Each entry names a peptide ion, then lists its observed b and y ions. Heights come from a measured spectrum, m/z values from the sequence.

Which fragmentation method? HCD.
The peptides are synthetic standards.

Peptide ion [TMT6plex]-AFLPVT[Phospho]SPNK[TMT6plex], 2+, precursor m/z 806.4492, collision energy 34
• 301.207 → 34 b1
• 376.276 → 15 y1
• 448.276 → 77 b2
• 490.319 → 3 y2
• 526.273 → 2 y7++
• 561.360 → 100 b3
• 587.371 → 38 y3
• 658.413 → 3 b4
• 674.403 → 35 y4
• 1051.539 → 5 y7

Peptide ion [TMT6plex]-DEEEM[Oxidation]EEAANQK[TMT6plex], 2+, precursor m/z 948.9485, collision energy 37
• 345.197 → 99 b1
• 376.276 → 94 y1
• 474.240 → 69 b2
• 504.334 → 59 y2
• 603.282 → 81 b3
• 618.377 → 78 y3
• 689.414 → 65 y4
• 732.325 → 100 b4
• 760.451 → 71 y5
• 879.360 → 9 b5
• 889.494 → 44 y6
• 1008.403 → 10 b6
• 1018.537 → 33 y7
• 1137.446 → 16 b7
• 1165.572 → 4 y8
• 1208.483 → 12 b8
• 1279.520 → 8 b9
• 1294.615 → 3 y9
• 1393.563 → 6 b10
• 1423.657 → 2 y10
• 1521.621 → 3 b11
• 1552.700 → 2 y11

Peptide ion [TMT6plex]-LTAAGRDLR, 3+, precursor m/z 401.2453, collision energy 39
• 175.119 → 63 y1
• 280.169 → 2 y4++
• 288.203 → 100 y2
• 308.680 → 4 y5++
• 343.254 → 38 b1
• 344.198 → 5 y6++
• 379.717 → 7 y7++
• 403.230 → 25 y3
• 430.241 → 26 y8++
• 444.302 → 55 b2
• 457.766 → 47 b7++
• 514.309 → 5 b8++
• 515.339 → 48 b3
• 586.376 → 7 b4
• 616.353 → 1 y5
• 643.398 → 4 b5
• 859.474 → 2 y8

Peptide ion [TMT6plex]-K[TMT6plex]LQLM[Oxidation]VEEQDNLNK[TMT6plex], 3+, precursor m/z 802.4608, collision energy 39
• 294.218 → 13 b1++
• 350.760 → 15 b2++
• 376.276 → 44 y1
• 414.789 → 100 b3++
• 471.331 → 74 b4++
• 490.319 → 58 y2
• 544.849 → 42 b5++
• 587.428 → 19 b1
• 594.383 → 11 b6++
• 603.403 → 23 y3
• 658.904 → 12 b7++
• 700.512 → 6 b2
• 717.446 → 30 y4
• 723.426 → 6 b8++
• 787.455 → 2 b9++
• 828.571 → 15 b3
• 832.473 → 20 y5
• 844.968 → 3 b10++
• 901.990 → 1 b11++
• 941.655 → 10 b4
• 960.531 → 8 y6
• 1088.690 → 2 b5
• 1089.574 → 6 y7
• 1218.616 → 5 y8
• 1317.685 → 2 y9

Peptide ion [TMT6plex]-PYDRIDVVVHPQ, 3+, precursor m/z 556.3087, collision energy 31
• 147.076 → 11 y1
• 244.129 → 100 y2
• 381.211 → 2 b4++
• 495.266 → 18 b6++
• 531.806 → 3 y9++
• 544.801 → 6 b7++
• 579.325 → 1 y5
• 594.335 → 21 b8++
• 605.313 → 5 b3
• 643.869 → 59 b9++
• 678.393 → 3 y6
• 712.398 → 77 b10++
• 989.525 → 1 b6
• 1088.594 → 1 b7
• 1187.662 → 3 b8
• 1286.731 → 15 b9

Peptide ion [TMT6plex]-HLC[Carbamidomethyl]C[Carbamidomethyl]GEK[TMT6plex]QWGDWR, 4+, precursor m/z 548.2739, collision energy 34
• 175.119 → 15 y1
• 184.118 → 4 b1++
• 240.660 → 2 b2++
• 320.676 → 17 b3++
• 361.198 → 100 y2
• 367.229 → 51 b1
• 400.691 → 5 b4++
• 429.202 → 4 b5++
• 448.570 → 19 b7+++
• 476.225 → 3 y3
• 480.313 → 35 b2
• 491.257 → 8 b8+++
• 493.723 → 7 b6++
• 533.247 → 15 y4
• 553.283 → 3 b9+++
• 570.927 → 2 y11+++
• 602.825 → 18 y7++
• 610.632 → 5 b11+++
• 640.344 → 11 b3
• 667.346 → 7 y8++
• 672.352 → 19 b7++
• 695.857 → 24 y9++
• 719.326 → 13 y5
• 736.381 → 13 b8++
• 775.872 → 23 y10++
• 847.385 → 7 y6
• 855.888 → 11 y11++
• 857.396 → 4 b5
• 986.439 → 2 b6